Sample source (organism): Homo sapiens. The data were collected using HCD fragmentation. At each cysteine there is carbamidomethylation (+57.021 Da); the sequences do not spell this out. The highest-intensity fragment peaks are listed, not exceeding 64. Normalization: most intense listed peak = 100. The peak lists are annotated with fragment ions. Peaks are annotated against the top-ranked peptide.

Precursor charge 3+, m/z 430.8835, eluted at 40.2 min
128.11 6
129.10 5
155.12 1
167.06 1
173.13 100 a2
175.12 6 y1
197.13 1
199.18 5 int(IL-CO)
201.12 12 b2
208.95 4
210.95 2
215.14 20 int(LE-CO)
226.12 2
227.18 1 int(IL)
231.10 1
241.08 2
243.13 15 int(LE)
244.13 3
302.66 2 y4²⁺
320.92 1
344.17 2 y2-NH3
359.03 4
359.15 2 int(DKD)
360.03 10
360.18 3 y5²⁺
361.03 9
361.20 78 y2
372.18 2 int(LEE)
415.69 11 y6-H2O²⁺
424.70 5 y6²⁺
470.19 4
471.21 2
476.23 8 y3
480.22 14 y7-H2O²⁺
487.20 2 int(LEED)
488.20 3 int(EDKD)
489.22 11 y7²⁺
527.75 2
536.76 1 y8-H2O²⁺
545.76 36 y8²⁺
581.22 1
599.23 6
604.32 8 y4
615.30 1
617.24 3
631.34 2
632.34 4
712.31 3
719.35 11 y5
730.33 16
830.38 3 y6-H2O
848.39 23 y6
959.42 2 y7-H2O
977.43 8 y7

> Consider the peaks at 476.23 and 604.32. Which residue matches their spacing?
Peak-to-peak difference 128.09; matches lysine (K), residue mass 128.09.

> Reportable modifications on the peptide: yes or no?
Nope.

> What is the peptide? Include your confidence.
SILEEDKDWR
P(correct): 0.99
Competing matches: none

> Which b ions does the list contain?
b2.

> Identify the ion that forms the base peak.
m/z 173.13 is due to a2, that is, the first 2 residues (SI), charge 1+, minus CO.

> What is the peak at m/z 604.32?
The identity of the m/z 604.32 peak is y4: the last 4 residues (KDWR), charge 1+.